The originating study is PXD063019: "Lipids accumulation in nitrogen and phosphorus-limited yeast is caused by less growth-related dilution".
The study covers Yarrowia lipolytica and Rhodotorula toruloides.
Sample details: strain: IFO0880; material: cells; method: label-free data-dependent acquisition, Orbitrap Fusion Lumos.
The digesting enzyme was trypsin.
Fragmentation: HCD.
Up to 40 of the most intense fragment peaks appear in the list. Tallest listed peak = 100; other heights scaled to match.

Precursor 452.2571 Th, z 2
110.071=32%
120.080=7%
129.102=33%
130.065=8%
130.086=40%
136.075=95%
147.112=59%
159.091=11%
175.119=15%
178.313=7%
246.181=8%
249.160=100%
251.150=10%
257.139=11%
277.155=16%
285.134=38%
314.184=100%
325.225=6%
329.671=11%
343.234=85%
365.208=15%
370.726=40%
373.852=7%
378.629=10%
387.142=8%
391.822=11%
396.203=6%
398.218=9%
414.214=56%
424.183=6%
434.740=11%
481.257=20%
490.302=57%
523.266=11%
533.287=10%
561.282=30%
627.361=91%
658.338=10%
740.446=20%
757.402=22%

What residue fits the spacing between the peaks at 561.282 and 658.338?
The spacing of 97.056 matches proline (P), whose residue mass is 97.053.

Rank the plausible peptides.
YLHFPVK
Confidence: 99%

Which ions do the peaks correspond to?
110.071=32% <immonium H>
120.080=7% <immonium F>
129.102=33% <y1-H2O>
130.065=8% <unassigned>
130.086=40% <y1-NH3>
136.075=95% <immonium Y>
147.112=59% <y1>
159.091=11% <unassigned>
175.119=15% <unassigned>
178.313=7% <unassigned>
246.181=8% <y2>
249.160=100% <a2>
251.150=10% <internal LH>
257.139=11% <internal HF-CO>
277.155=16% <b2>
285.134=38% <internal HF>
314.184=100% <y5²⁺>
325.225=6% <y3-H2O>
329.671=11% <b5²⁺>
343.234=85% <y3>
365.208=15% <unassigned>
370.726=40% <y6²⁺>
373.852=7% <unassigned>
378.629=10% <unassigned>
387.142=8% <unassigned>
391.822=11% <unassigned>
396.203=6% <b3-H2O>
398.218=9% <internal LHF>
414.214=56% <b3>
424.183=6% <unassigned>
434.740=11% <unassigned>
481.257=20% <internal HFPV>
490.302=57% <y4>
523.266=11% <unassigned>
533.287=10% <a4>
561.282=30% <b4>
627.361=91% <y5>
658.338=10% <b5>
740.446=20% <y6>
757.402=22% <b6>

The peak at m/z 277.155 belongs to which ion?
For m/z 277.155, the assignment is b2: the first 2 residues (YL), charge 1+.

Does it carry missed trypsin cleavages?
None were missed.

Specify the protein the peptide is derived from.
Uncharacterized protein (FGENESH: predicted gene_13.75, A0A0K3CL62, Rhodotorula toruloides), residues 96 to 102; it is shared, with other genes numbering 2.

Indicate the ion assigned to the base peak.
m/z 249.160, ion a2, the first 2 residues (YL), charge 1+, minus CO.